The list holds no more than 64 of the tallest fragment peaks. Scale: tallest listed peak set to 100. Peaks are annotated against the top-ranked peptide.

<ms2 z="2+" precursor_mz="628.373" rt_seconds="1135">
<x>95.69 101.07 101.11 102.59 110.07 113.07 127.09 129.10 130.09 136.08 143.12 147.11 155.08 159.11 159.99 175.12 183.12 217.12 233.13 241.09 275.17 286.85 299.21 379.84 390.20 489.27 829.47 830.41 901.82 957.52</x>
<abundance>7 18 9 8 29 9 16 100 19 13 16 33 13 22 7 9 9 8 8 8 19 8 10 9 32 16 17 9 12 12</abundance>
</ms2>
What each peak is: y1 (147.11); y3 (275.17); y4 (390.20); y5 (489.27); y8 (829.47); b3 (299.21); y1-H2O (129.10); y1-NH3 (130.09); b2-NH3 (183.12); a1 (101.11); imm. Q (101.07)
Sequences that fit:
- KAVQNLIVN[Deamidated]GAK: 98%
Calculated mass: 1254.7296 Da
Share of listed intensity explained: 56%
Cleavages seen: 6 of 11
Source protein: Glycosyl hydrolase-like 10 domain-containing protein (ANACAC_03512, B0MIQ7)
Neutral mass: 1254.731 Da

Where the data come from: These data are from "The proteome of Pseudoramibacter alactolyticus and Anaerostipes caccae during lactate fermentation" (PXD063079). The study covers Anaerostipes caccae and Pseudoramibacter alactolyticus. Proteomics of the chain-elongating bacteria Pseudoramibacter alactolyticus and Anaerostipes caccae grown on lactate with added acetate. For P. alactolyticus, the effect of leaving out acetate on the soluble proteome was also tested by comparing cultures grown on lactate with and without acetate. Sample details: material: cells; time: mid-exponential phase. Proteins were subjected to digestion with trypsin. How were the spectra acquired? On Q Exactive, using HCD.